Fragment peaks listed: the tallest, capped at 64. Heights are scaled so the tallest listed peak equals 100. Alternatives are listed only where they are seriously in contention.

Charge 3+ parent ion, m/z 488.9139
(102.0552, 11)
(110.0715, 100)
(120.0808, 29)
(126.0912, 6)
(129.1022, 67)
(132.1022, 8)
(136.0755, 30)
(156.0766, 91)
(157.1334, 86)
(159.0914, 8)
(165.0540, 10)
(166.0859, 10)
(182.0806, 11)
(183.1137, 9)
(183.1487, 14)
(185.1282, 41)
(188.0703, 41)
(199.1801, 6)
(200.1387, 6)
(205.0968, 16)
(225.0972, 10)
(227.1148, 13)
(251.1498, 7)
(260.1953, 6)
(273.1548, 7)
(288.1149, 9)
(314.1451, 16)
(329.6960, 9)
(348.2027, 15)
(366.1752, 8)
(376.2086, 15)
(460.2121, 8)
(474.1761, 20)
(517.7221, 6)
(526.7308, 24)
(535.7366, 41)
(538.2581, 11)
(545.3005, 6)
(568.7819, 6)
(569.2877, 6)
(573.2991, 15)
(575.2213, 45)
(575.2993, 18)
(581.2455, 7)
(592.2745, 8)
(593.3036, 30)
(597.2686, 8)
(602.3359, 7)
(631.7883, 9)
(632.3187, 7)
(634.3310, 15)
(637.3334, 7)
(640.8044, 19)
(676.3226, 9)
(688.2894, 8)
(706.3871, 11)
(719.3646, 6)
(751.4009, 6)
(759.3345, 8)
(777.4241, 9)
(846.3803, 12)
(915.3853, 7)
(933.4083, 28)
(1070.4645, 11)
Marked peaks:
110.0715  immonium H
156.0766  y(1)
157.1334  a(2)
575.2213  y(5)
185.1282  b(2)
535.7366  y(10) 2+
593.3036  int. PLHSSA
933.4083  y(9)
526.7308  y(10)-H2O 2+
474.1761  y(4)
640.8044  y(12) 2+
314.1451  y(3)
348.2027  int. PLH
227.1148  y(2)
846.3803  y(8)
706.3871  b(7)
1070.4645  y(10)
225.0972  int. HS
288.1149  y(5) 2+
676.3226  y(13) 2+
777.4241  b(8)
592.2745  y(11) 2+
251.1498  int. LH
Candidate peptides:
* LAPLHSSAITC[Carbamidomethyl]SAH - 0.99
PTMs: carbamidomethylation on C11
Elemental formula: C62H101N19O20S
Precursor mass error: +0.5 ppm
Matched intensity: 57%
Backbone bonds with an ion: 13 of 13
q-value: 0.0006
From protein: Lethal(2) giant larvae protein homolog 1 (LLGL1, Q15334)
Protein's organism: Homo sapiens
Cleavage: one end was not made by the enzyme

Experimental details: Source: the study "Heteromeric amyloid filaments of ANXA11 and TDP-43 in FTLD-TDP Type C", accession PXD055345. The origin of the sample is Homo sapiens. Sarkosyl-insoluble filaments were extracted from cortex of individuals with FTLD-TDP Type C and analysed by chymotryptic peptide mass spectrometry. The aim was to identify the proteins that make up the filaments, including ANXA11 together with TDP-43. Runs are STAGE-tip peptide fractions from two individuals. Experimental condition: material: prefrontal cortex, sarkosyl-insoluble filament extract; clinical group: FTLD-TDP type C; extract: sarkosyl-insoluble, chymotrypsin digest; fraction: 4. The peptides come from proteins digested with chymotrypsin. The peptide ions were fragmented by HCD; the mass spectrometer was Q Exactive Plus.